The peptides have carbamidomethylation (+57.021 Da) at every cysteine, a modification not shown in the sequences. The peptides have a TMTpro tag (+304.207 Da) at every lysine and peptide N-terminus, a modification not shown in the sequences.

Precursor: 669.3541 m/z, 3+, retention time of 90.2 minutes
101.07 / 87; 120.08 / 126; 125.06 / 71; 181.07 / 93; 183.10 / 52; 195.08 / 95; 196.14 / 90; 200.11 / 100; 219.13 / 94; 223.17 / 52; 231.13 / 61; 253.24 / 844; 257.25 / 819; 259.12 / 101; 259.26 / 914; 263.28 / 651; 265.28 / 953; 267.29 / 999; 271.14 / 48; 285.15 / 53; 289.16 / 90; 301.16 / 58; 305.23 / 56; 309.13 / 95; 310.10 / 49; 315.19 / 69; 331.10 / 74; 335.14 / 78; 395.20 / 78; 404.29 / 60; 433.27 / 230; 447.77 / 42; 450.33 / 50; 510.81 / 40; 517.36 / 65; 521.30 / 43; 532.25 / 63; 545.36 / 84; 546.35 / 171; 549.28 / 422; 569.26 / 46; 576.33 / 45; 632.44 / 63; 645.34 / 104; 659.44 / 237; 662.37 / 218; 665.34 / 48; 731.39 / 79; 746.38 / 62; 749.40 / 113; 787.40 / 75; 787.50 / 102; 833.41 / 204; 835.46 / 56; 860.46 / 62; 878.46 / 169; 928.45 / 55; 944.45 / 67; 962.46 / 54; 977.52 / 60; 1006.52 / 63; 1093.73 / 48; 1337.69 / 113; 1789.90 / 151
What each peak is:
* 289.16 = y2
* 532.25 = y4
* 645.34 = y5
* 746.38 = y6
* 833.41 = y7
* 962.46 = y8
* 787.40 = y13++
* 433.27 = b1
* 546.35 = b2
* 659.44 = b3
* 787.50 = b4
* 944.45 = y8-H2O
* 101.07 = Q immonium
Proposed peptide: QLLQEQESTLQDNR, 90%
Mods: only the fixed ones
Monoisotopic mass: 2005.0401 Da
Share of listed intensity explained: 15%
Backbone bonds with an ion: 10 of 13
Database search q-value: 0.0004
Measured neutral mass: 2005.040 Da

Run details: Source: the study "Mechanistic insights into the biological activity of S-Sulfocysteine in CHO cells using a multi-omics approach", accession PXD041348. Source species: Cricetulus griseus. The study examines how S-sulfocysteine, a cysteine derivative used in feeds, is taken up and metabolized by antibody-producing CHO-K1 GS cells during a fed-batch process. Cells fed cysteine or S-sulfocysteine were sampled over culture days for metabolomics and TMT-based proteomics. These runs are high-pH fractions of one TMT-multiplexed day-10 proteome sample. Experimental condition: run type: fraction series; strain: CHO-K1 GS; material: cells; extract: tryptic peptides, high pH reversed-phase fraction; fraction: fraction 1. Proteins were cut into peptides with trypsin. MS instrument: timsTOF Pro.